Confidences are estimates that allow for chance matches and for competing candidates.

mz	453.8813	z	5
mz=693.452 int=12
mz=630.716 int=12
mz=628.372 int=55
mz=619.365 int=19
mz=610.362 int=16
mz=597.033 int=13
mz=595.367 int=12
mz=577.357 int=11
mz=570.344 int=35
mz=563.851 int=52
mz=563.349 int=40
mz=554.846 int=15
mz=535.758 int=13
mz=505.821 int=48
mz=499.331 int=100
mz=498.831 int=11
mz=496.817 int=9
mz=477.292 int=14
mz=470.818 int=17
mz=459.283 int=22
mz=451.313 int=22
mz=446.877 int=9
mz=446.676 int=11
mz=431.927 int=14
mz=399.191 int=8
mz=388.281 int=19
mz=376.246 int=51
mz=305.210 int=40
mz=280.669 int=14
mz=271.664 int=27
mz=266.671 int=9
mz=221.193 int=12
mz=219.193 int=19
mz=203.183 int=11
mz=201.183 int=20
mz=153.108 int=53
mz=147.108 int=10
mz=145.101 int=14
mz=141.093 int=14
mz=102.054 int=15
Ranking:
* (+304.21)-ATTK(+304.21)EEGGK(+304.21)K(+304.21) (prob. 0.99)
PTMs: an iTRAQ 8-plex tag on the N-terminus, an iTRAQ 8-plex tag on K4, an iTRAQ 8-plex tag on K9 and an iTRAQ 8-plex tag on K10; Chemical formula: C71[13C]28H173N25[15N]4O29; Calculated monoisotopic mass: 2264.3775 Da; Matched intensity: 63%; Cleavages seen: 8 of 9; Source protein: Translation elongation factor EF-1 alpha subunit (A0A172E6X5); Precursor neutral mass: 2264.370 Da; Order taken from the database: G8-K9
Explained peaks: 451.313 = y1, 470.818 = y3^2+, 499.331 = y4^2+, 563.851 = y5^2+, 628.372 = y6^2+, 563.349 = y7^3+, 597.033 = y8^3+, 630.716 = y9^3+, 376.246 = b1, 477.292 = b2, 505.821 = b4^2+, 570.344 = b5^2+, 554.846 = y5-H2O^2+, 619.365 = y6-H2O^2+, 459.283 = b2-H2O, 496.817 = b4-H2O^2+, 102.054 = imm. E, 305.210 = whole tag

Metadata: Sample species: Phaeodactylum tricornutum. The peptides come from proteins digested with trypsin. Note that the instrument was LTQ Orbitrap Velos.